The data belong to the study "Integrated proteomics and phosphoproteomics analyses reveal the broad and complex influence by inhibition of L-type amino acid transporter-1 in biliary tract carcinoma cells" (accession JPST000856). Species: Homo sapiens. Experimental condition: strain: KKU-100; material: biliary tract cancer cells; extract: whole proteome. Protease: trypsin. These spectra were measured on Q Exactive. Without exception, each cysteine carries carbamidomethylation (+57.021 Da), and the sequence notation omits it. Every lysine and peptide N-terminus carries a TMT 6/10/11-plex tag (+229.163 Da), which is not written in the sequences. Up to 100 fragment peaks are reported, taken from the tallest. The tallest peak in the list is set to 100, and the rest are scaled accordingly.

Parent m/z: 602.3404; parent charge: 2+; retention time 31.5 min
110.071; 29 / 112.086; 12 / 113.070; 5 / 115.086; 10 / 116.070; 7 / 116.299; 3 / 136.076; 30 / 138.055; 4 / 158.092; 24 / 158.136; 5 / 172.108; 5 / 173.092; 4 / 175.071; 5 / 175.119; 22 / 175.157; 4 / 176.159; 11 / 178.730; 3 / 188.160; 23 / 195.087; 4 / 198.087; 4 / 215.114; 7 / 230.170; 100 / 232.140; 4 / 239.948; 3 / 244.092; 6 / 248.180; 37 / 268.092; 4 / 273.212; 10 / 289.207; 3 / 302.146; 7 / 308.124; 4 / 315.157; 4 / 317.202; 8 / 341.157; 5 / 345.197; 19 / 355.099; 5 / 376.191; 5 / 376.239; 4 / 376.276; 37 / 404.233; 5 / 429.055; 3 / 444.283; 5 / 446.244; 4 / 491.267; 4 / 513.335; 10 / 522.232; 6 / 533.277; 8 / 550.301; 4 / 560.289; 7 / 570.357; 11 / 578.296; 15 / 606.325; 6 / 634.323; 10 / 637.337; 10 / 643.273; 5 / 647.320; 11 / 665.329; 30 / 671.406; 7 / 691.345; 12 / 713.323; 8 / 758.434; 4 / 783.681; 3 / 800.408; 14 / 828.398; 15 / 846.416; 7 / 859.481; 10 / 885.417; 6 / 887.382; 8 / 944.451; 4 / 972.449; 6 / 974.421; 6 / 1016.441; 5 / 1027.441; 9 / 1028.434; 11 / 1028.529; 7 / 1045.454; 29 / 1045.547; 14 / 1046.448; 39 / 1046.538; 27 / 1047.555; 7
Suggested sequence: DTSTGHK
Reliability: confident
Formula: C45[13C]8H88N12[15N]2O17 | Monoisotopic mass: 1202.6661 Da | Explained intensity: 34% | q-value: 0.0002 | Protein's organism: Homo sapiens
What each peak is: {"y1+": 376.28, "y2+": 513.34, "y3+": 570.36, "y4+": 671.41, "y5+": 758.43, "y6+": 859.48, "b1+": 345.20, "b2+": 446.24, "b3+": 533.28, "b4+": 634.32, "b5+": 691.35, "b6+": 828.40, "a1+": 317.20, "a4+": 606.33, "a6+": 800.41, "immonium H": 110.07, "tag ion": 230.17}